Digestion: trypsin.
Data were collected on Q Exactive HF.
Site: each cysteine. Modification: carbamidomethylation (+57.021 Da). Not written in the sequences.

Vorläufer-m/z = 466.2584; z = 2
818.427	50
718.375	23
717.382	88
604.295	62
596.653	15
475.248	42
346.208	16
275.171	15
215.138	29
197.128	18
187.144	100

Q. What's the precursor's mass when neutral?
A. (m/z − 1.00728) × 2 = 930.502 Da.

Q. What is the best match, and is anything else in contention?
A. ITIEEAQK
Probability correct: 99%
Alternative assignments: n/a

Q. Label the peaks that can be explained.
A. 275.171 y2 +QK, 346.208 y3 +A, 475.248 y4 +E, 604.295 y5 +E, 717.382 y6 +I, 818.427 y7 +T, 215.138 b2 +IT, 197.128 b2-18, 187.144 a2

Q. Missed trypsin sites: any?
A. It has none.

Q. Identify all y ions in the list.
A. y2, y3, y4, y5, y6 and y7.

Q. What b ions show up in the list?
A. b2.

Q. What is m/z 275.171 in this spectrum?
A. The ion y2 gives the peak at m/z 275.171; it corresponds to the last 2 residues (QK), charge 1+.